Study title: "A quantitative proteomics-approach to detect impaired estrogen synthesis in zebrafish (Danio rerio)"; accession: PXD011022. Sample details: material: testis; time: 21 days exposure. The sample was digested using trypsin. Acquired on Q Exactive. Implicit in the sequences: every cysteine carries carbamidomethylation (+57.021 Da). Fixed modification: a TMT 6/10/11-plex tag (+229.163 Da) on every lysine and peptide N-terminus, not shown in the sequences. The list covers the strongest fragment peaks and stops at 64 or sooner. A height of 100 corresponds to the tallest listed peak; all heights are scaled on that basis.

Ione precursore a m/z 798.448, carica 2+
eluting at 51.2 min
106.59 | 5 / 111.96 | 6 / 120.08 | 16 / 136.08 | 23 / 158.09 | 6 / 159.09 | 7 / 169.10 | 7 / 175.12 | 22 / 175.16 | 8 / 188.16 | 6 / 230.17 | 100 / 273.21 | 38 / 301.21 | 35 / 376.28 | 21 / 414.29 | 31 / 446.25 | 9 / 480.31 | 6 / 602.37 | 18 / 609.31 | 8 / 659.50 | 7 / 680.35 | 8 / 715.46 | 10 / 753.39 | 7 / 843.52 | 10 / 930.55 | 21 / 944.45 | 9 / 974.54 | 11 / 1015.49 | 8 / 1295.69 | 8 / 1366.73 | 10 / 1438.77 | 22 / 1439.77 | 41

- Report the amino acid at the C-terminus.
  Arginine (R)

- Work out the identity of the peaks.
  Imm-Y = 136.08 | y1-NH3 = 158.09 | y1 = 175.12 | intact tag = 230.17 | a1 = 273.21 | b1 = 301.21 | b2 = 414.29 | b4 = 602.37 | b5 = 715.46 | y6 = 753.39 | b6 = 843.52 | b7 = 930.55 | y11 = 1295.69

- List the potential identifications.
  {"AITSLQSLYNTR": "99%"}